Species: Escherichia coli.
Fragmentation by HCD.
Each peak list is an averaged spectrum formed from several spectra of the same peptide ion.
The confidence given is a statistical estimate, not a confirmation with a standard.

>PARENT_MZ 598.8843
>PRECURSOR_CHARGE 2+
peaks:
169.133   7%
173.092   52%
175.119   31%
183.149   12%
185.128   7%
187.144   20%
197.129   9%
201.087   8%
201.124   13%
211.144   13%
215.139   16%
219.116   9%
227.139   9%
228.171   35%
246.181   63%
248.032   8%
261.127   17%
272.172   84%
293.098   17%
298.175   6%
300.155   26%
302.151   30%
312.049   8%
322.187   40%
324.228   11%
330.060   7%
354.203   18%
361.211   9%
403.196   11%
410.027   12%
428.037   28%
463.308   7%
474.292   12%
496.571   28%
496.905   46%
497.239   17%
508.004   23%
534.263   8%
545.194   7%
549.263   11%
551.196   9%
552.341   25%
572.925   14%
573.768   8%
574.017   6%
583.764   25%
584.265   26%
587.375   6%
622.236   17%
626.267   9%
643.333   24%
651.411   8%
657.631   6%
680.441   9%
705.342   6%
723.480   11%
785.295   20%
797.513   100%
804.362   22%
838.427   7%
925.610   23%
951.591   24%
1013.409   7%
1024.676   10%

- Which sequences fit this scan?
  TAVKPIIIDVK [99%]

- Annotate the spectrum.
  - 797.513: y7+
- 246.181: y2+
- 173.092: b2+
- 228.171: y2-H2O+
- 552.341: internal PIIID
- 951.591: b9+
- 925.610: y8+
- 474.292: y4+
- 723.480: b7+
- 324.228: internal PII
- 1024.676: y9+
- 361.211: y3+
- 651.411: internal PIIIDV
- 463.308: y8++
- 587.375: y5+